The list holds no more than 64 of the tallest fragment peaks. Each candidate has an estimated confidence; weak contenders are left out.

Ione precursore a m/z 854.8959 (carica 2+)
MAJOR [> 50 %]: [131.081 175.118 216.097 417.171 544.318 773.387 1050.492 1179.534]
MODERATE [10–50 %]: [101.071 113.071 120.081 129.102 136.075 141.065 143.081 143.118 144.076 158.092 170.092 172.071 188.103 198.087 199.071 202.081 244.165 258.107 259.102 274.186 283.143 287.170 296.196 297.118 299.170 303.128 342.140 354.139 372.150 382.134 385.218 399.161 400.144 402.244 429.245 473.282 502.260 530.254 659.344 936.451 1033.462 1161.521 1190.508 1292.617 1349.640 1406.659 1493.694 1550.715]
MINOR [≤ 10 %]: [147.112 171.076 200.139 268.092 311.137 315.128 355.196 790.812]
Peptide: (+57.02)-TGSGGIENYNDAAQVR (prob. 70%); something unlisted (prob. 30%)
Peak labels: [(544.32, "y5"), (1179.53, "y10"), (216.10, "b2"), (131.08, "a1"), (1050.49, "y9"), (175.12, "y1"), (773.39, "y7"), (417.17, "b5"), (936.45, "y8"), (198.09, "b2-18"), (136.08, "Y immonium"), (1406.66, "y13"), (399.16, "b5-18"), (372.15, "internal-NDAA"), (659.34, "y6"), (274.19, "y2"), (402.24, "y3"), (473.28, "y4"), (1292.62, "y11"), (1161.52, "y10-18"), (188.10, "a2"), (342.14, "b4-18"), (1349.64, "y12"), (143.08, "internal-AA"), (1493.69, "y14"), (1033.46, "y9-17"), (158.09, "y1-17"), (1550.72, "y15"), (502.26, "a6"), (101.07, "Q immonium"), (202.08, "internal-GSG"), (385.22, "y3-17"), (303.13, "b3"), (259.10, "internal-GSGG"), (258.11, "internal-DAA"), (299.17, "internal-AQV"), (530.25, "b6")]

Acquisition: The sample comes from Rattus norvegicus. Conditions of this sample: method: nanoLC-MS/MS, data-dependent acquisition, label-free. Protease: trypsin.